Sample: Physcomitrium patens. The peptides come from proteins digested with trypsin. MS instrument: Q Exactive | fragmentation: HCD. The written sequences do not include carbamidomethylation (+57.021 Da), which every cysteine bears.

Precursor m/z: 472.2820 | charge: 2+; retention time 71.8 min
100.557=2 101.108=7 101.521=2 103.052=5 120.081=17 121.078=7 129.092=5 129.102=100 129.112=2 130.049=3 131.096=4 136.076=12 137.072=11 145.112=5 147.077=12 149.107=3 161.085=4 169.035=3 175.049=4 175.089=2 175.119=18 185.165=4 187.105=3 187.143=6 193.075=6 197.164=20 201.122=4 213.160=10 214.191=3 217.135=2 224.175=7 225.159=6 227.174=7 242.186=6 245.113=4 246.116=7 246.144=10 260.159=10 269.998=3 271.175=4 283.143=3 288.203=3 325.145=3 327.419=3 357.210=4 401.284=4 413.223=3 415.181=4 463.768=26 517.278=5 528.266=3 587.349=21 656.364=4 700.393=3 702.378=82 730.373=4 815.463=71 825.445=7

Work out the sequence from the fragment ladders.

Neutral mass 942.549 Da (precursor m/z 472.2820, 2+).

y ions in order from the C-terminus, measured from water plus a proton (19.018):
y1 175.119: +156.101 = R
y2 288.203: +113.084 = L/I
y3 401.284: +113.081 = L/I
y? 587.349: +186.065 = possibly W, or A + D, or E + G
y? 702.378: +115.029 = D
y? 815.463: +113.085 = L/I
Difference between MH+ and the last y ion: 128.09 = K

b ladder from the N-terminus, baseline proton = 1.007:
b2 242.186: +241.179 = possibly K + L/I
b3 357.210: +115.024 = D
b? 656.364: +299.154 = possibly L/I + W
MH+ minus water minus the last b ion: 269.18 = possibly L/I + R

These singly charged ions give only part of the sequence: KLD<186.065>LLR. Each L may be isoleucine.

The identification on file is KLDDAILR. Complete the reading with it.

DA accounts for the 186.065 gap (calc. 186.064).
The peptide's calculated mass is 942.550 Da.

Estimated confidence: high, 95%
Fragment annotation:
y6: 702.38
y7: 815.46
p-NH3++: 463.77
y5: 587.35
y1: 175.12
a1: 101.11
int IL: 227.17
b2-H2O: 224.18
b2-NH3: 225.16
b2: 242.19
int LDDA: 415.18
b3: 357.21
y2-NH3: 271.18
b6: 656.36
y3: 401.28
y2: 288.20
a2: 214.19
Imm-R: 129.11